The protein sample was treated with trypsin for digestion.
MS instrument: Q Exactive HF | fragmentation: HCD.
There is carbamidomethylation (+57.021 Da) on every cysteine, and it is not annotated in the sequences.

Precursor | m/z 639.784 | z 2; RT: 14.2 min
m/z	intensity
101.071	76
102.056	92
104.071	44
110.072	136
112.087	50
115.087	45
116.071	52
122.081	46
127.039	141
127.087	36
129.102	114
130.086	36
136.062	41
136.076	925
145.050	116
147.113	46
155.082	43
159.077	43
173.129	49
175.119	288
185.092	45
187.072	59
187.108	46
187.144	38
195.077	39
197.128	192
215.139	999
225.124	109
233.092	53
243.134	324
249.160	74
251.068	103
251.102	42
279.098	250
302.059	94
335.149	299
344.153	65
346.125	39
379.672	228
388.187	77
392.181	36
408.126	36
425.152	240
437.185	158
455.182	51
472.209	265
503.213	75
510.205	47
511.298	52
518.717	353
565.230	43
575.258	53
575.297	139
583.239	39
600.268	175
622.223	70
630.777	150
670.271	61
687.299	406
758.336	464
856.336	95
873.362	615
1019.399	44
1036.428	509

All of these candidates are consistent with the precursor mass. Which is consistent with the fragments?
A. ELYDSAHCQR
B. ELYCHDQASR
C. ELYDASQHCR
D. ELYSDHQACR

(C)
The counts of b and y ions that match are 10 for A, 7 for B, 14 for C and 8 for D.

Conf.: high, 99%
Explained peaks: 101.071 -> imm Q; 102.056 -> a1; 110.072 -> imm H; 112.087 -> imm R-17; 136.076 -> imm Y; 159.077 -> internal AS; 175.119 -> y1; 187.072 -> internal DA; 215.139 -> a2; 225.124 -> b2-18; 243.134 -> b2; 251.102 -> internal YD-28; 279.098 -> internal YD; 335.149 -> y2; 344.153 -> y5(2+); 379.672 -> y6(2+); 388.187 -> b3-18; 392.181 -> internal LYD; 437.185 -> y7(2+); 455.182 -> y3-17; 472.209 -> y3; 503.213 -> b4-18; 510.205 -> y8-17(2+); 518.717 -> y8(2+); 575.258 -> y9(2+); 583.239 -> y4-17; 600.268 -> y4; 630.777 -> p-18(2+); 670.271 -> y5-17; 687.299 -> y5; 758.336 -> y6; 856.336 -> y7-17; 873.362 -> y7; 1019.399 -> y8-17; 1036.428 -> y8